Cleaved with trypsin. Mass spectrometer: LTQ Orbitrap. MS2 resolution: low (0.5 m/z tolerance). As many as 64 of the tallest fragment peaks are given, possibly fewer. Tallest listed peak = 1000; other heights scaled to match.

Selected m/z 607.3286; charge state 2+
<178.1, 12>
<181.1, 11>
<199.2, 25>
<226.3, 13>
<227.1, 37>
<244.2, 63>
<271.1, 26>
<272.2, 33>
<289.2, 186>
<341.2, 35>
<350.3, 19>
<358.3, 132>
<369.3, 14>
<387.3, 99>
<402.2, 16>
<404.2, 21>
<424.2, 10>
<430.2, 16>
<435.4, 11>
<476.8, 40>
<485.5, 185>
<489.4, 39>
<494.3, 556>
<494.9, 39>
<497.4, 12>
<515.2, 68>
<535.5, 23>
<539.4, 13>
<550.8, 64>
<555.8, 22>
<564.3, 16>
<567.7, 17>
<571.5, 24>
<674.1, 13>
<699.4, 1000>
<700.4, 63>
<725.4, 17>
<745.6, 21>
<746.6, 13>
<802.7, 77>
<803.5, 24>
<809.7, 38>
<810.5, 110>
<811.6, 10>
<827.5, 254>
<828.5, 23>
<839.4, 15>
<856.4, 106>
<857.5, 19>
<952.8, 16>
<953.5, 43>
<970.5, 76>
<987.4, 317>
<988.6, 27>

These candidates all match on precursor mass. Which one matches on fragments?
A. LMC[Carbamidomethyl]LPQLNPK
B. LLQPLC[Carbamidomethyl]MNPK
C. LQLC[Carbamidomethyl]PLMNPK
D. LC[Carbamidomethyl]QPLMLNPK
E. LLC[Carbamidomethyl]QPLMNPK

E fits best. Ion types: b and y; matched: 7 for A, 11 for B, 11 for C, 6 for D and 15 for E.

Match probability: 0.99
Annotation: y2 (244.2), y3 (358.3), y4 (489.4), y6 (699.4), y7 (827.5), y8 (987.4), y8^2 (494.3), y9^2 (550.8), b3 (387.3), b4 (515.2), b6 (725.4), b7 (856.4), y3-NH3 (341.2), y7-NH3 (810.5), b8-NH3 (953.5), a2 (199.2), y6+i (700.4), y7-NH3+i (811.6), b7+i (857.5), y8+i (988.6)